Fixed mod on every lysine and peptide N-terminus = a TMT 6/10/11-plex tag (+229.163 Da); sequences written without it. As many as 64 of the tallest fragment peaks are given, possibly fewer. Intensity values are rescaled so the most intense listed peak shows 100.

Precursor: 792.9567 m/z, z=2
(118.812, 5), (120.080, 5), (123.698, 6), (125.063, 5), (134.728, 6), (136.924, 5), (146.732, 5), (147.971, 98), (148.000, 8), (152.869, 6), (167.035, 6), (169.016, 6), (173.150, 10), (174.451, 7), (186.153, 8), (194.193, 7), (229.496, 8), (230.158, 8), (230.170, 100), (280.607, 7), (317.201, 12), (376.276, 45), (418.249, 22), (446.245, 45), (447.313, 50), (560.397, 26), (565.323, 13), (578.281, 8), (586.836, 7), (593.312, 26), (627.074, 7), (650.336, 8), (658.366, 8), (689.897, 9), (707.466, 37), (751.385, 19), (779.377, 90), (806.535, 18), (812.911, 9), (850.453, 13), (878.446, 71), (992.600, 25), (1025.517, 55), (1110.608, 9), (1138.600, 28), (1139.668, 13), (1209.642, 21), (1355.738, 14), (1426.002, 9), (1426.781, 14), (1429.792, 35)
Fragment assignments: 120.080 Imm-F | 230.170 whole tag | 317.201 b1+ | 376.276 y1+ | 418.249 a2+ | 446.245 b2+ | 447.313 y2+ | 560.397 y3+ | 565.323 a3+ | 593.312 b3+ | 650.336 b4+ | 707.466 y4+ | 751.385 a5+ | 779.377 b5+ | 806.535 y5+ | 850.453 a6+ | 878.446 b6+ | 992.600 y7+ | 1025.517 b7+ | 1110.608 a8+ | 1138.600 b8+ | 1139.668 y8+ | 1209.642 b9+
Best hit: SEFGEVFLAK
Probability: 99%
Competing matches: n/a
Modified residues: only the fixed ones
Calculated mass: 1583.8965 Da
Taxon: Canis lupus
Residues the ladder does not order: none

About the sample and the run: The biological material was derived from Canis lupus familiaris. Experimental condition: strain: MDCK-II. Enzyme used for proteolysis: trypsin. Instrument of acquisition: Orbitrap Fusion Lumos.